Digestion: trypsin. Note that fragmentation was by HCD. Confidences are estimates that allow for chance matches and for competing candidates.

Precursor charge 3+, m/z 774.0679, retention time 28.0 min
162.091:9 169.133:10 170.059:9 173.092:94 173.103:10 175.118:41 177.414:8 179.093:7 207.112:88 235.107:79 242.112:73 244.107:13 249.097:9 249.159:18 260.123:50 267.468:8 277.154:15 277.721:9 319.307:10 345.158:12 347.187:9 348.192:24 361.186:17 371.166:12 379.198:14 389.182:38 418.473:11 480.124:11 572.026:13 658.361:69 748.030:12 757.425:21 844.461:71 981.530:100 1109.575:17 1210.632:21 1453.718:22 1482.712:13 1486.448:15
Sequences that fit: {"TASFLYALGWTQHSVGAQNIR": "99%"}
Molecular formula: C105H158N30O30
Theoretical neutral mass: 2319.1760 Da
Error: +2.5 ppm
Share of listed intensity explained: 80%
Bonds covered: 10 of 20
Observed mass: 2319.182 Da
Peak assignments: 173.092 b2, 175.118 y1, 207.112 internal SF-CO, 235.107 internal SF, 242.112 b3-H2O, 244.107 internal GW, 249.159 internal LY-CO, 260.123 b3, 277.154 internal LY, 348.192 internal SFL, 371.166 internal GAQN, 389.182 b4-H2O, 658.361 y6, 757.425 y7, 844.461 y8, 981.530 y9, 1109.575 y10, 1210.632 y11, 1453.718 y13